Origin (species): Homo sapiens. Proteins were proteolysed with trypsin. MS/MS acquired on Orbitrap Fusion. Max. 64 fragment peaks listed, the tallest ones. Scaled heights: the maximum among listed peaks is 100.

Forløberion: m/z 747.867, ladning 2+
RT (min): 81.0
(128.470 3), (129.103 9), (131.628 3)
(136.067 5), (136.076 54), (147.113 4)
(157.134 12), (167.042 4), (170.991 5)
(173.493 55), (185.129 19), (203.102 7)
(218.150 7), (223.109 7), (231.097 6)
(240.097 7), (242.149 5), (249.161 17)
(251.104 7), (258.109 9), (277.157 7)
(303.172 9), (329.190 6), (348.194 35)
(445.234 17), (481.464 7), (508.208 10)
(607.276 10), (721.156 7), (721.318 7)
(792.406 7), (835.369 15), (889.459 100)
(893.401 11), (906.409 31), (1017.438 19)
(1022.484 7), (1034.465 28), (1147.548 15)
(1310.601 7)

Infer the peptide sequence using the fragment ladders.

Precursor m/z 747.867 at 2+ works out to 1493.719 Da neutral mass.

y ions: C-terminus first, starting mass water plus a proton (19.018):
y1 147.113: +128.095 = K
y2 218.150: +71.037 = A
y? 607.276: +389.126 = a gap of unknown composition
y? 721.318: +114.042 = N
y? 835.369: +114.051 = N
y? 906.409: +71.040 = A
y? 1034.465: +128.056 = Q
y? 1147.548: +113.083 = L/I
y? 1310.601: +163.053 = Y
Mass difference, last y ion to MH+: 184.13 = a gap that could be A + L/I

We read the b series from the N-terminus, starting from a proton (1.007):
b2 185.129: +184.122 = a gap that could be A + L/I
b3 348.194: +163.065 = Y

Sequence with mass gaps: [184.122]YLQANN[389.126]AK. Any L could be I.

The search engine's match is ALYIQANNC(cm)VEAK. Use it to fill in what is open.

184.122 = AL (calculated 184.121)
389.126 = C(cm)VE (calculated 389.126)
Calculated mass 1493.718 Da; observed 1493.719 Da.

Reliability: high, 99%
Identified fragments: 129.103 (y1-H2O), 136.076 (immonium Y), 147.113 (y1), 157.134 (a2), 185.129 (b2), 218.150 (y2), 242.149 (internal IQ), 249.161 (internal LY-CO), 277.157 (internal LY), 348.194 (b3), 607.276 (y5), 721.318 (y6), 835.369 (y7), 906.409 (y8), 1017.438 (y9-NH3), 1034.465 (y9), 1147.548 (y10), 1310.601 (y11)